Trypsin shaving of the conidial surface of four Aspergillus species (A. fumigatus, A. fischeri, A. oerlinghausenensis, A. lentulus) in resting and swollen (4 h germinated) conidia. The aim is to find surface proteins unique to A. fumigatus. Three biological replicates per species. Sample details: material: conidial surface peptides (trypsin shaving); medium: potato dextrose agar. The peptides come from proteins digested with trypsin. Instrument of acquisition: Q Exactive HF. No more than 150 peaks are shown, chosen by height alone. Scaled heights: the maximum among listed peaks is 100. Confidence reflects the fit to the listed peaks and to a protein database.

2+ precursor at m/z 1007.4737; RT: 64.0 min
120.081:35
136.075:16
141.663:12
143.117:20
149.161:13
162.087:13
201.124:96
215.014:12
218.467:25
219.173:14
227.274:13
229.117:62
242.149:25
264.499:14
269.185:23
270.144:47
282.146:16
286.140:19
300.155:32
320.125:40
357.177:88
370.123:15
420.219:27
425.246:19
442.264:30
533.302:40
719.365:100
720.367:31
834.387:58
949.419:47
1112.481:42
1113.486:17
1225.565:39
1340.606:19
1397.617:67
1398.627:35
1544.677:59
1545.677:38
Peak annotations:
ion	m/z
y4	420.219
y5 +L	533.302
y7 +GE	719.365
y8 +D	834.387
y9 +D	949.419
y10 +Y	1112.481
y11 +L	1225.565
y13 +GD	1397.617
y14 +F	1544.677
b2 +DL	229.117
b3 +A	300.155
b4 +G	357.177
b3-H2O	282.146
a2	201.124
internal LAG	242.149
internal GDL	286.140
internal FGD	320.125
immonium F	120.081
immonium Y	136.075
y7 iso1	720.367
y10 iso1	1113.486
y13 iso1	1398.627
y14 iso1	1545.677
Candidate: DLAGLFGDLYDDGELSTGR (99%)
PTMs: none
Molecular formula: C87H132N22O33
Bonds covered: 12 of 18
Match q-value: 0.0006
Measured neutral mass: 2012.933 Da